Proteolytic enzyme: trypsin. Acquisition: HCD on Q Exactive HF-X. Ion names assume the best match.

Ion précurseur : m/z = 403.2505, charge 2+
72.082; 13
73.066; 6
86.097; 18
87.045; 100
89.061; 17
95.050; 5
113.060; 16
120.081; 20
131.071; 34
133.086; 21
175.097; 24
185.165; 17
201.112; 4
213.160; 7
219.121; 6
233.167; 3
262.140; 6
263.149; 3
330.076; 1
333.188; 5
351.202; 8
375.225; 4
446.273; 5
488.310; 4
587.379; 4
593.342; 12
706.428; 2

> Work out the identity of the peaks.
333.19 = y3 +ASR; 446.27 = y4 +L; 593.34 = y5 +F; 706.43 = y6 +L; 213.16 = b2 +VL; 185.17 = a2; 72.08 = imm V; 86.10 = imm L/I; 120.08 = imm F

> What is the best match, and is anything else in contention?
VLFLASR
Reliability: high

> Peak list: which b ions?
b2.

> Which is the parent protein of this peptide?
Golgi protein 2 (PF3D7_1123500, Q8IIC8), residues 719 to 725.

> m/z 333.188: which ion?
Peak m/z 333.188 -> y3: the last 3 residues (ASR), charge 1+.

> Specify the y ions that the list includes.
y3, y4, y5 and y6.